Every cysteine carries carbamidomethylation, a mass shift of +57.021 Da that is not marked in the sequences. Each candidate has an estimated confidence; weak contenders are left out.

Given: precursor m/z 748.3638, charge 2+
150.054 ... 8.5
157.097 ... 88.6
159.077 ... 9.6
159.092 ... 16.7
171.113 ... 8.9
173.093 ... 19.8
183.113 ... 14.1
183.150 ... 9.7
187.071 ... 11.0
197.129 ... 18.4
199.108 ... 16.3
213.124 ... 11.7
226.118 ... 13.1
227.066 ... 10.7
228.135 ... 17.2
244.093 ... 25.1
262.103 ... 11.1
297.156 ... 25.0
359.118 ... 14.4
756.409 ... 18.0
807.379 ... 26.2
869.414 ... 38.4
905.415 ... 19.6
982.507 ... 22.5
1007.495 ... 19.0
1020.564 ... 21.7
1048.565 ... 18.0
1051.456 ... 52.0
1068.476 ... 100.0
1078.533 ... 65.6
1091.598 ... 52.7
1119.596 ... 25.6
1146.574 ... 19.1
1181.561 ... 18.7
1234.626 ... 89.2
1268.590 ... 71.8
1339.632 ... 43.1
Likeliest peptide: GVASIYRGPFADEN - 99%
Formula: C66H98N18O22 | Monoisotopic mass: 1494.7103 Da | Mass error: +1.8 ppm | Intensity explained: 68% | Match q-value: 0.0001 | Observed mass: 1494.713 Da | Residues whose order the peaks leave open: G1-V2, R7-F10, E13-N14
Interpreted peaks: 157.097 (b2); 159.077 (int. AS); 171.113 (int. VA); 187.071 (int. AD); 228.135 (b3); 244.093 (y2-H2O); 262.103 (y2); 297.156 (b4-H2O); 359.118 (y3-H2O); 905.415 (y8); 1020.564 (a10); 1048.565 (b10); 1051.456 (y9-NH3); 1068.476 (y9); 1091.598 (a11); 1119.596 (b11); 1181.561 (y10); 1234.626 (b12); 1268.590 (y11); 1339.632 (y12)

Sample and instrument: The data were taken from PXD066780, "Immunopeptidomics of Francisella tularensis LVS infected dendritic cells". The peptides were measured without protease digestion. The instrument used was Q Exactive.